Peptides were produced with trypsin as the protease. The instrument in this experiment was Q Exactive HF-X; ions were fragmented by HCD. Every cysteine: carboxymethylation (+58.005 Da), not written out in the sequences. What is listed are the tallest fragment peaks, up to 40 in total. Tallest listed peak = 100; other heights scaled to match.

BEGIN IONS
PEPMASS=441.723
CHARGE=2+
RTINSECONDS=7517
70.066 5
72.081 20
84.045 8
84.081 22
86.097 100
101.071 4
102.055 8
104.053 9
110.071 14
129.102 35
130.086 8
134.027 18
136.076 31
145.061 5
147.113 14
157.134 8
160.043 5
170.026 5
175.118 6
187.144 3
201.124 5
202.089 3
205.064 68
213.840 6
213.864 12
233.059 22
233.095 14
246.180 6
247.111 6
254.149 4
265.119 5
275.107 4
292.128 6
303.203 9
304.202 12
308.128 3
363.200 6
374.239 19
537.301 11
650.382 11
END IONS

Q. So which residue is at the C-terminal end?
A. Lysine (K).

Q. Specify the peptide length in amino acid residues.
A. Residue count: 8.

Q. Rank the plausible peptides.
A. ACLYAGVK (very strong)

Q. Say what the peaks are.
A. Imm-L/I at 86.097, a2 at 205.064, y1-H2O at 129.102, Imm-Y at 136.076, b2 at 233.059, Imm-K-NH3 at 84.081, Imm-V at 72.081, y4 at 374.239, y1 at 147.113, y5 at 537.301, y6 at 650.382, y3 at 303.203, y1-NH3 at 130.086, y2 at 246.180, internal YAG at 292.128, internal CL-CO at 247.111, internal CL at 275.107

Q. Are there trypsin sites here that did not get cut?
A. None were missed.

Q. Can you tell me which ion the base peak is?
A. Identity of m/z 86.097: Imm-L/I - the immonium ion of leucine or isoleucine.

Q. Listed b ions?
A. b2.